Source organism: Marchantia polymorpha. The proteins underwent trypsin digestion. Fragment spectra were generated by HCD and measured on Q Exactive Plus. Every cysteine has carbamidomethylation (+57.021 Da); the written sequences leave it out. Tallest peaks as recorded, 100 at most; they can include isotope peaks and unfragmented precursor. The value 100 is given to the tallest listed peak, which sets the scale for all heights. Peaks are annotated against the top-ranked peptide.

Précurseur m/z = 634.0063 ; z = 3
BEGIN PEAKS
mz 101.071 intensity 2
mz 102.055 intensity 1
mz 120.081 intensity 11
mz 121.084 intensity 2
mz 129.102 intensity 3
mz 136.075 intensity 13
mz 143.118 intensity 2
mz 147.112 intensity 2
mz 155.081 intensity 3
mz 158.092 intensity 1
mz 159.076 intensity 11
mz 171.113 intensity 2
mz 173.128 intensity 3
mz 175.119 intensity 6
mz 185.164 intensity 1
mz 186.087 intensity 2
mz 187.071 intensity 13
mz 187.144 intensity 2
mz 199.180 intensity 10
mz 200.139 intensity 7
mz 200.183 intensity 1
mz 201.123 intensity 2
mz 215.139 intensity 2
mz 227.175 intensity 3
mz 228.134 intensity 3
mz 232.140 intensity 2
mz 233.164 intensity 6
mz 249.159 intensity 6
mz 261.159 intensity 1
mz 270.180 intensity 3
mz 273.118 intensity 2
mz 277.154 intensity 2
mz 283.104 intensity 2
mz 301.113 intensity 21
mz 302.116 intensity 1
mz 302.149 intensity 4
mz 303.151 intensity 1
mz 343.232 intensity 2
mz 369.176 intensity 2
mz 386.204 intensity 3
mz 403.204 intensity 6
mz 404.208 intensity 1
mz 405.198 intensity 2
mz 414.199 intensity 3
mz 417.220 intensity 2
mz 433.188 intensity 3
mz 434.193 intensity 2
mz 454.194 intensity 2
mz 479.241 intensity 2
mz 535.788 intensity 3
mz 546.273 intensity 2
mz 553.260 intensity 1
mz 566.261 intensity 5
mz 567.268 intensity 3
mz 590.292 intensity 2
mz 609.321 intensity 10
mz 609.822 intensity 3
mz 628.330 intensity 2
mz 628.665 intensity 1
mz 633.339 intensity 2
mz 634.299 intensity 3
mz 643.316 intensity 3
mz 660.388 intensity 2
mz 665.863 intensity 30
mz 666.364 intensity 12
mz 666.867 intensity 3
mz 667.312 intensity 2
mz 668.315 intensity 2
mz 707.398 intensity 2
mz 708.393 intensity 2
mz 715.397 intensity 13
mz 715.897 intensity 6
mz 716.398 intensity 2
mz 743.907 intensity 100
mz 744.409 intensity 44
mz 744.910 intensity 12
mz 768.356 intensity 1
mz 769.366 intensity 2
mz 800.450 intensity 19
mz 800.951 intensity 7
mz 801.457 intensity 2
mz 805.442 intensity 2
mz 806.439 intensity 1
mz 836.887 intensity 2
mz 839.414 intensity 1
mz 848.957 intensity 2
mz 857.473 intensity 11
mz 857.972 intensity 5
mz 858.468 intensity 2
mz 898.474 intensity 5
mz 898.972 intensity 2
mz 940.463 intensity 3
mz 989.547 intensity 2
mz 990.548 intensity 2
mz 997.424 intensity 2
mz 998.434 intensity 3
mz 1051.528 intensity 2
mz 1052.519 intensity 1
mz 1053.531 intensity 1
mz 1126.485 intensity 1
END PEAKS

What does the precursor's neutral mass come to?
It is 1898.997 Da, since (m/z − 1.00728) × 3 gives that value.

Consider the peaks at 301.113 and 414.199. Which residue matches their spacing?
Gap: 113.086 | Match: leucine or isoleucine (L/I) | Residue mass: 113.084

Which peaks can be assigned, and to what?
101.071 -> imm. Q | 102.055 -> imm. E | 120.081 -> imm. F | 121.084 -> imm. F M+1 | 143.118 -> internal IG-CO | 158.092 -> y1-NH3 | 159.076 -> a2 | 171.113 -> internal IG | 175.119 -> y1 | 186.087 -> internal AN | 187.071 -> b2 | 187.144 -> internal LT-CO | 200.139 -> internal NI-CO | 215.139 -> internal LT | 228.134 -> internal NI | 233.164 -> internal IF-CO | 261.159 -> internal IF | 270.180 -> internal IGV | 273.118 -> a3 | 283.104 -> b3-H2O | 301.113 -> b3 | 302.116 -> b3 M+1 | 386.204 -> a4 | 414.199 -> b4 | 417.220 -> y3 | 454.194 -> b5-NH3 | 479.241 -> y8 2+ | 535.788 -> y9 2+ | 553.260 -> b6-NH3 | 609.321 -> y10 2+ | 609.822 -> y10 2+ M+1 | 628.330 -> p-NH3 3+ | 628.665 -> p-NH3 3+ M+1 | 643.316 -> y5 | 665.863 -> y11 2+ | 666.364 -> y11 2+ M+1 | 666.867 -> y11 2+ M+2 | 715.397 -> y12 2+ | 715.897 -> y12 2+ M+1 | 716.398 -> y12 2+ M+2 | 743.907 -> y13 2+ | 744.409 -> y13 2+ M+1 | 744.910 -> y13 2+ M+2 | 800.450 -> y14 2+ | 800.951 -> y14 2+ M+1 | 801.457 -> y14 2+ M+2 | 839.414 -> y7-NH3 | 848.957 -> y15-NH3 2+ | 857.473 -> y15 2+ | 857.972 -> y15 2+ M+1 | 858.468 -> y15 2+ M+2 | 940.463 -> y8-NH3 | 1053.531 -> y9-NH3

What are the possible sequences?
{"DANIGVIFLTGRPENQR": 0.99}

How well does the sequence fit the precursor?
Compared with the calculated m/z (634.0060), the error amounts to +0.4 ppm.

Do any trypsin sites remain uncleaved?
No missed sites.

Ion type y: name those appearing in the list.
y1, y3, y5, y8, y9, y10, y11, y12, y13, y14 and y15.

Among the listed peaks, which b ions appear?
b2, b3 and b4.